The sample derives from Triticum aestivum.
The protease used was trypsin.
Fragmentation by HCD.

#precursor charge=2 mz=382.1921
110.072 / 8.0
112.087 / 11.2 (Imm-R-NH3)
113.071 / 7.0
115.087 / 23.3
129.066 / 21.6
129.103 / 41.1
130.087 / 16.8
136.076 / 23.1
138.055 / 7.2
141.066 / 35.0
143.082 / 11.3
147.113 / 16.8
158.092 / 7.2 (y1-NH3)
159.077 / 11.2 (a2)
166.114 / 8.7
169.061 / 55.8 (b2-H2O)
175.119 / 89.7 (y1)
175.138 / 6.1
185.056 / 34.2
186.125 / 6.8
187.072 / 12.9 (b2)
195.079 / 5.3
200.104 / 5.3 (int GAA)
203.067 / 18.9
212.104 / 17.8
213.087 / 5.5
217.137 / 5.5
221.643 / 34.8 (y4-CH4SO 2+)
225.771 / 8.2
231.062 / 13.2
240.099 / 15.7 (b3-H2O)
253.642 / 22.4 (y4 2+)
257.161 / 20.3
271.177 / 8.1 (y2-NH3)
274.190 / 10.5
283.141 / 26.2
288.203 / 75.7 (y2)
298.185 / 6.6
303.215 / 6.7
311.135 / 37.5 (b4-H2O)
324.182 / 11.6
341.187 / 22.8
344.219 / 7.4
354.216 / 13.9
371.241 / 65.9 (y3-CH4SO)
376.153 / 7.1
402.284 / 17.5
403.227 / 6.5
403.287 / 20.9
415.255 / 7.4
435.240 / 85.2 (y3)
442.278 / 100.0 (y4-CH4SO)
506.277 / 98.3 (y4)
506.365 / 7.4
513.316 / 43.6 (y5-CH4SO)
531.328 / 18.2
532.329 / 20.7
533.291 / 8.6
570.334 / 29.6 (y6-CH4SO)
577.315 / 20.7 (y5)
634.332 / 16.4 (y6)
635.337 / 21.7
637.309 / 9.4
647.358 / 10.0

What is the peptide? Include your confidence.
EGAAM[+15.9949]IR (confidence 98%)

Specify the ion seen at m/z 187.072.
The m/z 187.072 peak is b2, meaning the first 2 residues (EG), charge 1+.

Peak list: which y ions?
y1, y2, y3, y4, y5 and y6.